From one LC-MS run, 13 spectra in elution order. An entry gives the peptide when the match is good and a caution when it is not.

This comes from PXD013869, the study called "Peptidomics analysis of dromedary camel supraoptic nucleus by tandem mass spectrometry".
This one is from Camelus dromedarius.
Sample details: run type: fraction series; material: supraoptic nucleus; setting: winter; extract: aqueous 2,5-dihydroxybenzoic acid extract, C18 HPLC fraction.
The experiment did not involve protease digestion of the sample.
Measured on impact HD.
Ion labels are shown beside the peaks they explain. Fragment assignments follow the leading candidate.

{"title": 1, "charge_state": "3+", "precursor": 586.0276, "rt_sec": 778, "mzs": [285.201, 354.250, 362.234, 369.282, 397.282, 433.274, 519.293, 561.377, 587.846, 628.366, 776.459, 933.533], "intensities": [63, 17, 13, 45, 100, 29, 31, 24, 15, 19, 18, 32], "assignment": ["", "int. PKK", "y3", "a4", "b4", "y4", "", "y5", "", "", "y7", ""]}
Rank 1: AVLLPKKTESQKAKSK
Match probability: 0.90
PTMs: none
Calculated monoisotopic mass: 1755.0618 Da
Backbone bonds with an ion: 5 of 15
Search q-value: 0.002
Order not shown by the fragments: A1-L4, P5-E9, S10-Q11, K14-K16

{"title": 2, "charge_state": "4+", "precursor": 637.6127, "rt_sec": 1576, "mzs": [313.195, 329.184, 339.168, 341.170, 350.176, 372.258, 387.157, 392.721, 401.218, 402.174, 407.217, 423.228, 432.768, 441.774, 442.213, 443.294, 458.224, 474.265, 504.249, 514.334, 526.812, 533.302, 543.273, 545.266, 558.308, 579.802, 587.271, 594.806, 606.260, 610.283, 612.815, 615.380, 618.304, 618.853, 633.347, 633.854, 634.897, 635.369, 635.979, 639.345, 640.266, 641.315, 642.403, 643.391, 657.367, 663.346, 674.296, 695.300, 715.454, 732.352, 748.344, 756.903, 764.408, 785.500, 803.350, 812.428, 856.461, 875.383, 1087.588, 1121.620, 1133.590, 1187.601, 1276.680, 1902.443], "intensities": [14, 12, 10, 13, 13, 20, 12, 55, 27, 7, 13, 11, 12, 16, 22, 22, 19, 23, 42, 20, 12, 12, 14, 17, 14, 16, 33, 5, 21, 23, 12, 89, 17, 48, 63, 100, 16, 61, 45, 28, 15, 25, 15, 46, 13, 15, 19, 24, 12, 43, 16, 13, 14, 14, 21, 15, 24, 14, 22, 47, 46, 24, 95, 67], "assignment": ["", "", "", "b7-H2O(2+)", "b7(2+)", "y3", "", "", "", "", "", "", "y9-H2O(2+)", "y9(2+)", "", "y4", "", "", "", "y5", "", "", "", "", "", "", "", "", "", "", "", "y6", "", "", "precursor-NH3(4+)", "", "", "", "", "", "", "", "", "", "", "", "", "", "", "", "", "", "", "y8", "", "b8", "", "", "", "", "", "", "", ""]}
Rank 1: ASGPERTIPITREEKPAVTAAPKK
Match probability: 0.90
PTMs: none
Calculated monoisotopic mass: 2546.4180 Da
Backbone bonds with an ion: 8 of 23
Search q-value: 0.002
Order not shown by the fragments: A1-T7, P9-K15, A17-V18, P22-K24

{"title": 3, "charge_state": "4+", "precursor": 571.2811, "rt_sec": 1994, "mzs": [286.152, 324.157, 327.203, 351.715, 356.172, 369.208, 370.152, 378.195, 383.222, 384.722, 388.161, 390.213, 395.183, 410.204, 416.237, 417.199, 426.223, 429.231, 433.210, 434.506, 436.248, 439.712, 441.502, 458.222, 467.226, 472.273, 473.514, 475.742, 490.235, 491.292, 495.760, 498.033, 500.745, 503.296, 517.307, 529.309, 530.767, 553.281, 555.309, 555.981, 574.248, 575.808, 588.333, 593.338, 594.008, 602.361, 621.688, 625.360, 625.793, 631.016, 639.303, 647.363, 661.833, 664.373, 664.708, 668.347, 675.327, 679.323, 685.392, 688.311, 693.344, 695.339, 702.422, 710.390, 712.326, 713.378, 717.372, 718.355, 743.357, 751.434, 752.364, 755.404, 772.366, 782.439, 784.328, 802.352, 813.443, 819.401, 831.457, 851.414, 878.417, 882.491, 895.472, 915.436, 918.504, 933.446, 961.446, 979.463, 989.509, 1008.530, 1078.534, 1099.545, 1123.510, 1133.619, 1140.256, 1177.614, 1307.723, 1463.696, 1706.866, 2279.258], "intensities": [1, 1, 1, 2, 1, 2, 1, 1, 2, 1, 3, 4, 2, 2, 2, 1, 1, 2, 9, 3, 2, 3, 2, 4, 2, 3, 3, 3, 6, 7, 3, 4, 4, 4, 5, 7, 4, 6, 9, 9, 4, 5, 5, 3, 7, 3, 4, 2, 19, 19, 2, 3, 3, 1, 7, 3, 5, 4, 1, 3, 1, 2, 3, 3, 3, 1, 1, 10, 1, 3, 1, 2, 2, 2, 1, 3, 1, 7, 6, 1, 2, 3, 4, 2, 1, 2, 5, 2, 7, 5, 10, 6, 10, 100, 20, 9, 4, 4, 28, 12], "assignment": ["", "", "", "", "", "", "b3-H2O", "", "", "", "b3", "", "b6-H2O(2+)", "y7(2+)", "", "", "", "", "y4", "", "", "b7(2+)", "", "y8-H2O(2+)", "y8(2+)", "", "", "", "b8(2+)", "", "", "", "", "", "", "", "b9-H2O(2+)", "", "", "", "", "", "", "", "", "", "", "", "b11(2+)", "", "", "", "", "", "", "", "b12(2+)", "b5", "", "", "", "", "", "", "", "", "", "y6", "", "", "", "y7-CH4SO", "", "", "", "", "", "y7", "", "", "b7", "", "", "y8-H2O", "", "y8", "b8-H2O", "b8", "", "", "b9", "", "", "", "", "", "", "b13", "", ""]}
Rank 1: YSHYKQATVGDVNTERPGM[Oxidation]L
Match probability: 0.85
Not ruled out: something else - 0.15
PTMs: oxidation on M19
Calculated monoisotopic mass: 2281.0797 Da
Backbone bonds with an ion: 10 of 19
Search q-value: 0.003
Order not shown by the fragments: Y1-H3, Y4-K5, Q6-A7, G10-D11, E15-R16, P17-L20

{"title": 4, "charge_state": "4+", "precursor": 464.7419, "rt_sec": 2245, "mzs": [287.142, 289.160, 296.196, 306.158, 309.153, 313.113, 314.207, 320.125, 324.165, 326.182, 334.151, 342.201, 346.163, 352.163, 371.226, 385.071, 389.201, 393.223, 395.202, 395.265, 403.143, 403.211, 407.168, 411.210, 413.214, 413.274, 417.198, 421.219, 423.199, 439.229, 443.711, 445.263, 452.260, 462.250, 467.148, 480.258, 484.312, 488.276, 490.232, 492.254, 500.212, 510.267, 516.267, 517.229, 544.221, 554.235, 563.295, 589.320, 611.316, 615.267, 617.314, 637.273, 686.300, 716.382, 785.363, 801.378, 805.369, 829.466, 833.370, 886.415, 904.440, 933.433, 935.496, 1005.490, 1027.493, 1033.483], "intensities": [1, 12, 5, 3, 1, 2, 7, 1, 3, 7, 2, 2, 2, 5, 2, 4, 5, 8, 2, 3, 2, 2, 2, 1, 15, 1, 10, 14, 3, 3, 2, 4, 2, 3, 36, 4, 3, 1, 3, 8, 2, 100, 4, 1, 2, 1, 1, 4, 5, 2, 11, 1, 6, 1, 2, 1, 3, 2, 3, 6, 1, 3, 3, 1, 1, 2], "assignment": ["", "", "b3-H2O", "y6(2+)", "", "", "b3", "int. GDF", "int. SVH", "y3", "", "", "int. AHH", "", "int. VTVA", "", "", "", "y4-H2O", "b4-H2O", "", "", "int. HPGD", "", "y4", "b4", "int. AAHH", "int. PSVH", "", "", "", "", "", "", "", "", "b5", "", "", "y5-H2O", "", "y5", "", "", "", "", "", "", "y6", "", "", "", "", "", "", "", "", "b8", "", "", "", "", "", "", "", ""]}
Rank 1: LVTVAAHHPGDFTPSVHA
Match probability: 0.90
PTMs: none
Calculated monoisotopic mass: 1854.9377 Da
Backbone bonds with an ion: 8 of 17
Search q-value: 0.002
Order not shown by the fragments: L1-T3, A6-H8, P9-F12, V16-A18

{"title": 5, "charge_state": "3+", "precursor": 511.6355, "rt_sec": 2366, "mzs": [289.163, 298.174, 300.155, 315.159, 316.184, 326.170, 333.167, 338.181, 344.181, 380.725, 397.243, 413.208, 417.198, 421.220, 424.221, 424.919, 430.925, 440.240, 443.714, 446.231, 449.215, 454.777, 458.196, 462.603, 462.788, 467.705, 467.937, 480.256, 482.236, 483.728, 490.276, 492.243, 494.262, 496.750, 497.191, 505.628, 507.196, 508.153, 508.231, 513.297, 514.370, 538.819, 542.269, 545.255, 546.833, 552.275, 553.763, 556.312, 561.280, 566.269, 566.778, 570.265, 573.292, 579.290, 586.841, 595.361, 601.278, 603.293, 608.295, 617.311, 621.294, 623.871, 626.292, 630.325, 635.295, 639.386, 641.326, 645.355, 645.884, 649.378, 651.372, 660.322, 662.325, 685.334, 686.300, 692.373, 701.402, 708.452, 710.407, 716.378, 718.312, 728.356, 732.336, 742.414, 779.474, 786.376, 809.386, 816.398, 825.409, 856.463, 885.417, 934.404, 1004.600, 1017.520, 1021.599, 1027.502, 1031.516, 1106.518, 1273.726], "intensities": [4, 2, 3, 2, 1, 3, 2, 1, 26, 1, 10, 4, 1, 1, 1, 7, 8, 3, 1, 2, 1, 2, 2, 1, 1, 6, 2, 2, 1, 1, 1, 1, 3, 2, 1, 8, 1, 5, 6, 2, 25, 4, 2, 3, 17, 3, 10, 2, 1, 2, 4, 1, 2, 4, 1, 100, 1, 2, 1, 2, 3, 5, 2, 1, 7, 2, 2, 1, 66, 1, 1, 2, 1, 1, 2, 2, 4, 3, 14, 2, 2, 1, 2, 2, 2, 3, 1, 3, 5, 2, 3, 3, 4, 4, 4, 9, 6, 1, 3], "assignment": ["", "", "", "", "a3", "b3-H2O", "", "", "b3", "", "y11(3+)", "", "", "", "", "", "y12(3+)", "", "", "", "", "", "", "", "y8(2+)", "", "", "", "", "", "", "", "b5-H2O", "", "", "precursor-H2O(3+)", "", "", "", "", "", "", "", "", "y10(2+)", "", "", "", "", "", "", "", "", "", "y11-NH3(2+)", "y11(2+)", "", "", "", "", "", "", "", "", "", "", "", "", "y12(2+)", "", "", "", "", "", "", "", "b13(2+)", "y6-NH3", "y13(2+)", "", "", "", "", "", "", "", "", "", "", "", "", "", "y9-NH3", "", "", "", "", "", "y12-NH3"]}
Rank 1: LETPAPQAPARRLL
Match probability: 0.90
PTMs: none
Calculated monoisotopic mass: 1531.8835 Da
Backbone bonds with an ion: 6 of 13
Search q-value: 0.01
Order not shown by the fragments: A5-P6, Q7-L13

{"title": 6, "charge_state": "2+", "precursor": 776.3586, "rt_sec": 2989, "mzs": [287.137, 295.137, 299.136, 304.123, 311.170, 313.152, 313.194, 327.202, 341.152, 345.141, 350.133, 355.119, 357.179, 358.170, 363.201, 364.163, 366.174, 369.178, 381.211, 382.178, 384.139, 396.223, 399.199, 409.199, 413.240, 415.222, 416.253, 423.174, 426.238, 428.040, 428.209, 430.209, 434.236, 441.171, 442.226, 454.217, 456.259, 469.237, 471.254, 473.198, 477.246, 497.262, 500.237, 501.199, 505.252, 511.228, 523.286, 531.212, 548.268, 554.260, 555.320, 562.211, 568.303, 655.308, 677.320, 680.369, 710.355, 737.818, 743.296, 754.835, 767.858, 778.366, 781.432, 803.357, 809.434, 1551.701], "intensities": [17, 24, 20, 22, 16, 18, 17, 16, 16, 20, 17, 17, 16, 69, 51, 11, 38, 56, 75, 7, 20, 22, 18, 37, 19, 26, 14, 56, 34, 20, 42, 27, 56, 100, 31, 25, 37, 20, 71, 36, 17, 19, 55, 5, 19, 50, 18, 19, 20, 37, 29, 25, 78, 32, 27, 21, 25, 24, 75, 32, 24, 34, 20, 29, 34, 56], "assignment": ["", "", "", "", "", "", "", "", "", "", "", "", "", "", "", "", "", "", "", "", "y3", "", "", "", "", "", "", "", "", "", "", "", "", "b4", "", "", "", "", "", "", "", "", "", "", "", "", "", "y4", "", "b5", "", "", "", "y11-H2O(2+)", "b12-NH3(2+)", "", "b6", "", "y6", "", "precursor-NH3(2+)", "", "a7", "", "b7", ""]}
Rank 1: SHTDIRVPDFSDY
Match probability: 0.95
PTMs: none
Calculated monoisotopic mass: 1550.7001 Da
Backbone bonds with an ion: 6 of 12
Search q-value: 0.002
Order not shown by the fragments: S1-D4, P8-D9, S11-Y13

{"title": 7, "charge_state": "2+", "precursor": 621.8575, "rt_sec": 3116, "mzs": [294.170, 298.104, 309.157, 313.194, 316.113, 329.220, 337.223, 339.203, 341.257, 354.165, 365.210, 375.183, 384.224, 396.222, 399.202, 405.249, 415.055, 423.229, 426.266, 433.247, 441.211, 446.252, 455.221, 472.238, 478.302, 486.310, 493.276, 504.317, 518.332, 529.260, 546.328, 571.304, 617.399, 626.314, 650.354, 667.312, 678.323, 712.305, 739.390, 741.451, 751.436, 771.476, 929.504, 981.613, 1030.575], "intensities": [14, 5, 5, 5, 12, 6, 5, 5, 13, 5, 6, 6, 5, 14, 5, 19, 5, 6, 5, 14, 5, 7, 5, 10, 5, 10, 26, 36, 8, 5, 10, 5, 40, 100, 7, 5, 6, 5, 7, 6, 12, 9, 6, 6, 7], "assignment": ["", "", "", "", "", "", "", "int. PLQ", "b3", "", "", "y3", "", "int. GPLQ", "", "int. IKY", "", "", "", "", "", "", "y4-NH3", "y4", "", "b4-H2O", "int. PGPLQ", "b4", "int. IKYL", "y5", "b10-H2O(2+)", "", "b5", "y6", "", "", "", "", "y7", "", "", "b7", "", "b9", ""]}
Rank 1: VIKYLPGPLQD
Match probability: 0.50
Not ruled out: VLKYLPGPLQD - 0.50
Leucine and isoleucine cannot be told apart here.

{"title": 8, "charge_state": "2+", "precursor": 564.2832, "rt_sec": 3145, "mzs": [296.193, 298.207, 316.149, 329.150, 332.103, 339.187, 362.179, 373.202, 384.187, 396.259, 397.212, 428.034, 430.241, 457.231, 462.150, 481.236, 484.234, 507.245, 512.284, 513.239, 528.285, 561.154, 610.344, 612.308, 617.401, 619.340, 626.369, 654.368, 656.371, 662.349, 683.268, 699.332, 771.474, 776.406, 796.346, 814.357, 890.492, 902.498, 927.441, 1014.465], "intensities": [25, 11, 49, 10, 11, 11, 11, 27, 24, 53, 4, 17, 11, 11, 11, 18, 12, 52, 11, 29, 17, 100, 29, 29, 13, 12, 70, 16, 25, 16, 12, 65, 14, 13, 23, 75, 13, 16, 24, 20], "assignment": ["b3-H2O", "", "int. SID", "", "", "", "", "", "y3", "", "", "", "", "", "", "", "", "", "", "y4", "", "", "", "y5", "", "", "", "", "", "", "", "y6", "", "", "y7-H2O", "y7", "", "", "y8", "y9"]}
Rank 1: LSIDSVEDHL
Match probability: 0.99
PTMs: none
Calculated monoisotopic mass: 1126.5506 Da
Backbone bonds with an ion: 7 of 9
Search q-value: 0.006
Order not shown by the fragments: D8-L10

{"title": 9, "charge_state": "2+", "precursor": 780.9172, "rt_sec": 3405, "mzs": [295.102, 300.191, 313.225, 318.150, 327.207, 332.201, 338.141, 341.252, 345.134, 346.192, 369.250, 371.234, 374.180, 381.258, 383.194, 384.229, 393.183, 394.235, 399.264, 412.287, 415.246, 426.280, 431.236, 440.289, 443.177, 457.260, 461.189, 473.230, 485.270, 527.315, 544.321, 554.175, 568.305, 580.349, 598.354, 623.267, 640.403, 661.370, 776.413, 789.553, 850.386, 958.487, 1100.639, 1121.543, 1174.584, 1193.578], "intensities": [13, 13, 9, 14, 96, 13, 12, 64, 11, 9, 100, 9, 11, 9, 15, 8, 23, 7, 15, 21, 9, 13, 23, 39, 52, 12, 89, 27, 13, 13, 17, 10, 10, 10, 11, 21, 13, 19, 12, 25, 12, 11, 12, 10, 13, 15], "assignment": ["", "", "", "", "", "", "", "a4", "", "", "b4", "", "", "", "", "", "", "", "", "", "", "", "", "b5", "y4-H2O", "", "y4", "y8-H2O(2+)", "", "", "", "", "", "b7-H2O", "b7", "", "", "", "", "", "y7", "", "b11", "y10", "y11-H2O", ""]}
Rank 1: ALAIAGTLKFNPETD
Match probability: 0.90
PTMs: none
Calculated monoisotopic mass: 1559.8195 Da
Backbone bonds with an ion: 5 of 14
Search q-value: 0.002
Order not shown by the fragments: A1-I4, G6-T7, K9-N11, P12-D15

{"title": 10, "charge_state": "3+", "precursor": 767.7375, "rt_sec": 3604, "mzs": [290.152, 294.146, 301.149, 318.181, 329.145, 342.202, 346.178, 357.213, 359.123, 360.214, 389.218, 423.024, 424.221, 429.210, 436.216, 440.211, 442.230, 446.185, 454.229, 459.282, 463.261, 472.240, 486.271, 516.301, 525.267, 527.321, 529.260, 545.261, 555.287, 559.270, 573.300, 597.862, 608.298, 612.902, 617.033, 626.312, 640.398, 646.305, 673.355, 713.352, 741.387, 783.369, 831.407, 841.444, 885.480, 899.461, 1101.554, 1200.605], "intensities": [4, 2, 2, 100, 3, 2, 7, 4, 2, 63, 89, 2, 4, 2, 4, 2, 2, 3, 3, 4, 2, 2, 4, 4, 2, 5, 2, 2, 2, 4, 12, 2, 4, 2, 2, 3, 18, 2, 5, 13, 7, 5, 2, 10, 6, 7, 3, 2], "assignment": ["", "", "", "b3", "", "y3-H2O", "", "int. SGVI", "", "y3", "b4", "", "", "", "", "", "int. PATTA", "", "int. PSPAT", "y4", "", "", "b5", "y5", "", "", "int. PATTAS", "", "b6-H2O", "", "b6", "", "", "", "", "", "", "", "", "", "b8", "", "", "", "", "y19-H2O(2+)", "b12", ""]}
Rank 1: AFVAPSPATTASPAKVDSSGVIDL
Match probability: 0.90
PTMs: none
Calculated monoisotopic mass: 2300.1900 Da
Backbone bonds with an ion: 9 of 23
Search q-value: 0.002
Order not shown by the fragments: A1-V3, P7-A8, T9-S12, P13-S19, I22-L24

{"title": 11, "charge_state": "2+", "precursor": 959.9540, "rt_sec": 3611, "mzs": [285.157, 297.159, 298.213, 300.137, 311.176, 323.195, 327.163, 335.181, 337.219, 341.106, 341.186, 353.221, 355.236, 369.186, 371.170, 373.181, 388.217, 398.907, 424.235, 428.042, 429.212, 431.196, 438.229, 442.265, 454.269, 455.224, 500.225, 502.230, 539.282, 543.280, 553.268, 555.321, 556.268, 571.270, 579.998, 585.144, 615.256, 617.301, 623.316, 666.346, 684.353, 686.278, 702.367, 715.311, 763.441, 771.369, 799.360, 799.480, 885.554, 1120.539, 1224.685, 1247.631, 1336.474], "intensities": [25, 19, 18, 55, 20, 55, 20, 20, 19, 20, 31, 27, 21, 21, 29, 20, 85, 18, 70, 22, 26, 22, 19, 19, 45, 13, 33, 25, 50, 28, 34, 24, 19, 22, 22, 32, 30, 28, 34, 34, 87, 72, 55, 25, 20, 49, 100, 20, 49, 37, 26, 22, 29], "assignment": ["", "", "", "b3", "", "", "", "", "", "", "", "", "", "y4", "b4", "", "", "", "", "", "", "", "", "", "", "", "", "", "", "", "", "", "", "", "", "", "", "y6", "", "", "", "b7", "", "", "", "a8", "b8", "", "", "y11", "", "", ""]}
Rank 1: PMAAEDALPSGYVTFGHVG
Match probability: 0.90
PTMs: none
Calculated monoisotopic mass: 1917.8931 Da
Backbone bonds with an ion: 6 of 18
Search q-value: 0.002
Order not shown by the fragments: P1-A3, E5-A7, P9-V13, T14-F15, G16-G19

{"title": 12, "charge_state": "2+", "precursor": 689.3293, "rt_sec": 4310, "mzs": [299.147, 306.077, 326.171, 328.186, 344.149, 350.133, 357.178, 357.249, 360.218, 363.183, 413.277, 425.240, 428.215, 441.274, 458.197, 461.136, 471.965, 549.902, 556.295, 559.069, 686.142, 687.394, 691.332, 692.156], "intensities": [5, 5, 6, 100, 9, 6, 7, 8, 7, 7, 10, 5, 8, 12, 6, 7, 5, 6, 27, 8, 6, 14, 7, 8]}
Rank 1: no reliable match

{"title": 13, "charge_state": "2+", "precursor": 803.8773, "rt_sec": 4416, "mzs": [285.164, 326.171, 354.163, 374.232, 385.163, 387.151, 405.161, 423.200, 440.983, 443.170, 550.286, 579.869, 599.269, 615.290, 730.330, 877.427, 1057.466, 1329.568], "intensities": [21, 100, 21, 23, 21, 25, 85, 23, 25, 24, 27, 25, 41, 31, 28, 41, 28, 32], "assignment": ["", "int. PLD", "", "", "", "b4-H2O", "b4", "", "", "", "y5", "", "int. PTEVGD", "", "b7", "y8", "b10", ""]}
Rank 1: TSSEPLDPTEVGDLF
Match probability: 0.90
PTMs: none
Calculated monoisotopic mass: 1605.7410 Da
Backbone bonds with an ion: 3 of 14
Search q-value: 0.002
Order not shown by the fragments: T1-E4, P5-D7, P8-E10, V11-F15